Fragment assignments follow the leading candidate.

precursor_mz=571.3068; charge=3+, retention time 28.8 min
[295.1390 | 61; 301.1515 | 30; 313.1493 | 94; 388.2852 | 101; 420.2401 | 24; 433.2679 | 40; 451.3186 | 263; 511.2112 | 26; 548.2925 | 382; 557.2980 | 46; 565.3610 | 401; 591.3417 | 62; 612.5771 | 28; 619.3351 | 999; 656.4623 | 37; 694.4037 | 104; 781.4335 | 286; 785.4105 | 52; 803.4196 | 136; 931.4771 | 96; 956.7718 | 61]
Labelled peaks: 451.3186 (y1) | 565.3610 (y2) | 694.4037 (y3) | 781.4335 (y4) | 433.2679 (b1) | 548.2925 (b2) | 619.3351 (b3) | 803.4196 (b5) | 931.4771 (b6) | 785.4105 (b5-H2O) | 591.3417 (a3) | 295.1390 (internal PSQ-H2O) | 313.1493 (internal PSQ)
Plausible peptides:
1) [TMTpro]-QDAPSQSENK[TMTpro], secure
Calculated monoisotopic mass: 1710.9034 Da; Mass error: -2.8 ppm; Intensity explained: 89%; Backbone bonds with an ion: 8 of 9; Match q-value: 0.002; Protein match: Condensin complex subunit 2 (NCAPH, Q15003); Location: 453-462; Measured neutral mass: 1710.899 Da; Order taken from the database: P4-S5

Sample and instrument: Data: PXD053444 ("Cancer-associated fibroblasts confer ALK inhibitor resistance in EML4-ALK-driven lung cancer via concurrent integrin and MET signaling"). The sample was prepared from Homo sapiens. The peptides come from proteins digested with trypsin. Instrument used: Q Exactive.